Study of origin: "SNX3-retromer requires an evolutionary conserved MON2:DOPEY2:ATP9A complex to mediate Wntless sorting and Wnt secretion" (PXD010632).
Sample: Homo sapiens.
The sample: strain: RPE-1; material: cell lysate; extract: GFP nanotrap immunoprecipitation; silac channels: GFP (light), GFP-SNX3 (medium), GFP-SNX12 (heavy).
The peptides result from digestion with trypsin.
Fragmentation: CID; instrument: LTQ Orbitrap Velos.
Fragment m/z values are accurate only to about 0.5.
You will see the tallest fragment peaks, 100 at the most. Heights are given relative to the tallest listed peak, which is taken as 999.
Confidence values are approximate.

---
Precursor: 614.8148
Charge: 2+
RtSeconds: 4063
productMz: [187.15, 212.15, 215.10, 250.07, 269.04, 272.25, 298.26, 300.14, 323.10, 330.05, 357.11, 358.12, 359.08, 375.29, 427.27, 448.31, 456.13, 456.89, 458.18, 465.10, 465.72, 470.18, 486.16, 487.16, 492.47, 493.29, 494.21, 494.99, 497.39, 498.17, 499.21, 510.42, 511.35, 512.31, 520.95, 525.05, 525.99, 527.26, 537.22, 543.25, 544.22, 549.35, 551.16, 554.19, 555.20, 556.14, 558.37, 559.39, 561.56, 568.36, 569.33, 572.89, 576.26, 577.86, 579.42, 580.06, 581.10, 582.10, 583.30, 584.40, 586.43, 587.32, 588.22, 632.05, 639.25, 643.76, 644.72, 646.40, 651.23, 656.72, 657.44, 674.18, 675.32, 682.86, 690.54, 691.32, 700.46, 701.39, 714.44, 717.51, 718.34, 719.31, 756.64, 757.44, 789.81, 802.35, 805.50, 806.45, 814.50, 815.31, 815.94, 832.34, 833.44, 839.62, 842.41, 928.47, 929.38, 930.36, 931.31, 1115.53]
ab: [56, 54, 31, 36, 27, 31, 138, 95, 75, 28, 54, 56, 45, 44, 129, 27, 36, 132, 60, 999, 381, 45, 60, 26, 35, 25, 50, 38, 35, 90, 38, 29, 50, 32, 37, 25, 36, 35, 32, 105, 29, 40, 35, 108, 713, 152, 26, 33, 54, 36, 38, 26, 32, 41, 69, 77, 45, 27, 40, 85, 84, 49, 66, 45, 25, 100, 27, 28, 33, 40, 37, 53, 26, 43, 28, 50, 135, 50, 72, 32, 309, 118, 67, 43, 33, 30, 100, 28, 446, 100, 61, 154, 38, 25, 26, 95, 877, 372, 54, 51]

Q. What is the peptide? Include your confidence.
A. LGEPNYGAEIR(+10.01)
Confidence: 99%
Competing matches: none found

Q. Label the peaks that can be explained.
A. y2 = 298.26; b3 = 300.14; y3 = 427.27; y8++ = 465.10; b5-NH3 = 494.21; y4 = 498.17; y4 iso1 = 499.21; b5 = 511.35; y5-H2O = 537.22; y5 = 555.20; y5 iso1 = 556.14; b6 = 674.18; b6 iso1 = 675.32; y6-H2O = 700.46; y6 = 718.34; y6 iso1 = 719.31; b8 = 802.35; y7 = 832.34; y7 iso1 = 833.44; y8 = 929.38; y8 iso1 = 930.36; y10 = 1115.53

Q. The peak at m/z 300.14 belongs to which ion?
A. It is b3 at m/z 300.14: the first 3 residues (LGE), charge 1+.